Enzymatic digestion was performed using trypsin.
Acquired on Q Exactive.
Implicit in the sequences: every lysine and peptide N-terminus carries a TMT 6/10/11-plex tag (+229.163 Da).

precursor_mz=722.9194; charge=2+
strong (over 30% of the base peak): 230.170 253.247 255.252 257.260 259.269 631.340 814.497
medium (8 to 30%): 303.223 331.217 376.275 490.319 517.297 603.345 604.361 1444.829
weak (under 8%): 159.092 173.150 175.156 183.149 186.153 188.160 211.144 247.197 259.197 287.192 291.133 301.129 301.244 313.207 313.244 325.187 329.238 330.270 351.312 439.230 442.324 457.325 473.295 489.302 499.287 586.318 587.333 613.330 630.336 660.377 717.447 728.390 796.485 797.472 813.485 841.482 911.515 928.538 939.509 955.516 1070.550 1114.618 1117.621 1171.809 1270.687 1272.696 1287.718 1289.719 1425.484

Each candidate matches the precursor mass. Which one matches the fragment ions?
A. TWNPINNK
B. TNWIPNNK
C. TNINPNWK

A. A count of matched b and y ions gives 13 for A, 9 for B and 3 for C.

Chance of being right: 0.99
Assignments: 159.09 is immonium W, 230.17 is tag ion, 303.22 is a1, 325.19 is internal NPI, 331.22 is b1, 376.28 is y1, 439.23 is internal NPIN, 473.30 is y2-17, 489.30 is a2, 490.32 is y2, 499.29 is b2-18, 517.30 is b2, 587.33 is y3-17, 603.35 is a3, 604.36 is y3, 613.33 is b3-18, 631.34 is b3, 717.45 is y4, 728.39 is b4, 797.47 is y5-17, 813.49 is a5, 814.50 is y5, 841.48 is b5, 911.52 is y6-17, 928.54 is y6, 955.52 is b6, 1114.62 is y7, 1444.83 is prec